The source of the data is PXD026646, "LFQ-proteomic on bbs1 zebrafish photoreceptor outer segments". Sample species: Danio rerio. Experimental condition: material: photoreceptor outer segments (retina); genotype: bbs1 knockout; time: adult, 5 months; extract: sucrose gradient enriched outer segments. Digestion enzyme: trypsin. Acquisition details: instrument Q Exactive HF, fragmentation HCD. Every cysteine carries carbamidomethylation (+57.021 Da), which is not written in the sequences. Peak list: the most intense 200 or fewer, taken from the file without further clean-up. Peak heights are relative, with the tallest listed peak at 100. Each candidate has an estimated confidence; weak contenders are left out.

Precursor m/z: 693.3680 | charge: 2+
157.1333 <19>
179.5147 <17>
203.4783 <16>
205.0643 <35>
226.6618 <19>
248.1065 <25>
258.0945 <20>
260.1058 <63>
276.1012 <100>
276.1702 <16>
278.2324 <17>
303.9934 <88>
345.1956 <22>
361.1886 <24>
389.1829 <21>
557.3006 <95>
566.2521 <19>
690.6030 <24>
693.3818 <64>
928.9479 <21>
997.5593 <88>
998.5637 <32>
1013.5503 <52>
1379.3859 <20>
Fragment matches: 205.06 (b2), 248.11 (a3), 258.09 (b3-H2O), 276.10 (b3), 361.19 (a4), 389.18 (b4), 557.30 (y5), 997.56 (y9), 998.56 (y9 isotope)
ID: M[Oxidation]GAIPVMIPAQNK [90%]
Modifications: oxidation on M1 | Theoretical neutral mass: 1384.7207 Da | Intensity explained: 48% | Taxon: Danio rerio | Precursor neutral mass: 1384.721 Da | Stretches of unproven order: M1-G2, P5-I8, P9-K13